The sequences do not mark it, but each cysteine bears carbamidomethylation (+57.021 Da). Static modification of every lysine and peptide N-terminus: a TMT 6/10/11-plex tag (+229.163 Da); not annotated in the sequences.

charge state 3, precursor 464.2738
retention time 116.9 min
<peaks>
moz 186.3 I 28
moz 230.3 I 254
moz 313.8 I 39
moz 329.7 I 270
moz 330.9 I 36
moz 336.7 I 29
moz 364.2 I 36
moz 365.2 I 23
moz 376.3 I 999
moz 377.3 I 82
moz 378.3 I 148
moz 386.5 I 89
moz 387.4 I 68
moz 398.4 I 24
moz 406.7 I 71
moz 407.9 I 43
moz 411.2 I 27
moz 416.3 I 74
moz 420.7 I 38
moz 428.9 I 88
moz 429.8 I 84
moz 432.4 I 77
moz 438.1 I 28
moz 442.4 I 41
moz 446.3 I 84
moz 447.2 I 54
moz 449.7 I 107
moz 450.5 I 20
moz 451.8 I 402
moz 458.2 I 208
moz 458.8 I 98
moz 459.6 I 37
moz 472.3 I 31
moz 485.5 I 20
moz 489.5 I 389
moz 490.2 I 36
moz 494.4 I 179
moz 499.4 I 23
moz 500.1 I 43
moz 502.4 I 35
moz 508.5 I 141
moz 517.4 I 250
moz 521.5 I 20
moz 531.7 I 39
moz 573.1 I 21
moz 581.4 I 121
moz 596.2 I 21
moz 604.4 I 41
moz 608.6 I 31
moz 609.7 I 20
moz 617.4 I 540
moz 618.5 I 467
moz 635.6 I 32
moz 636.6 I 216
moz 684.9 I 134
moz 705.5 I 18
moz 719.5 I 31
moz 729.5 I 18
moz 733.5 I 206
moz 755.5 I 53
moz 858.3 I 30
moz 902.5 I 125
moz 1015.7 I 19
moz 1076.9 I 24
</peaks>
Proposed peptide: VFQEFIK plus a sodium ion in place of a proton (+21.982 Da), site not determined
Estimated probability: 0.90
Other contenders: none
Protein match: Annexin A6 (Anxa6, P14824) | Location: 562-568 | Species: Mus musculus | Measured neutral mass: 1389.800 Da
Marked peaks: 376.3: y1, 377.3: y1+i, 378.3: b4(2+), 451.8: b5(2+), 489.5: y2, 499.4: b6-18(2+), 508.5: b6(2+), 604.4: b3, 636.6: y3, 755.5: b4, 902.5: b5, 1015.7: b6

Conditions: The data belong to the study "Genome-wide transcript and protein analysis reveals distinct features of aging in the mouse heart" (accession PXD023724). Sample source (organism): Mus musculus. Cleaved with trypsin. Spectra were acquired by CID fragmentation; the instrument was Orbitrap Fusion. Fragment tolerance: 0.5 m/z.